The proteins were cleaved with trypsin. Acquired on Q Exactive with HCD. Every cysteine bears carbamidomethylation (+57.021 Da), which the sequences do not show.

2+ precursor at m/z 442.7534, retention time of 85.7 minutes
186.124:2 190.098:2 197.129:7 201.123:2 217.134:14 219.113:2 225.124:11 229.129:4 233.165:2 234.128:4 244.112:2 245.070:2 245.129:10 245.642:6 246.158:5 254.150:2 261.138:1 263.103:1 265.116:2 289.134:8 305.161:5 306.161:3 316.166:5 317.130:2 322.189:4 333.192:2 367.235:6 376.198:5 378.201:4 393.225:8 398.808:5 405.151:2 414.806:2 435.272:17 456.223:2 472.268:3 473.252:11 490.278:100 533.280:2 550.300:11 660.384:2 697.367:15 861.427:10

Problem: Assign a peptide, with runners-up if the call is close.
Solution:
1. [Gln->pyro-Glu]-QLGIPFAR (99%)

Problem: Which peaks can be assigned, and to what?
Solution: 246.158 is y2; 393.225 is y3; 490.278 is y4; 245.642 is y4²⁺; 660.384 is y6; 225.124 is b2; 229.129 is y2-NH3; 376.198 is y3-NH3; 472.268 is y4-H2O; 473.252 is y4-NH3; 265.116 is b3-NH3; 378.201 is b4-NH3; 197.129 is a2; 254.150 is a3; 217.134 is PF-CO internal; 219.113 is FA internal; 245.129 is PF internal; 316.166 is PFA internal

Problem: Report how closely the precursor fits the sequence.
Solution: The error is +0.7 ppm, given a calculated m/z of 442.7531.

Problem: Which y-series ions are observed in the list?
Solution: y2, y3, y4 and y6.

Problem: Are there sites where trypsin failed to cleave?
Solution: No missed cleavages.

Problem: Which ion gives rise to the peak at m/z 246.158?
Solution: The peak at m/z 246.158 is y2: the last 2 residues (AR), charge 1+.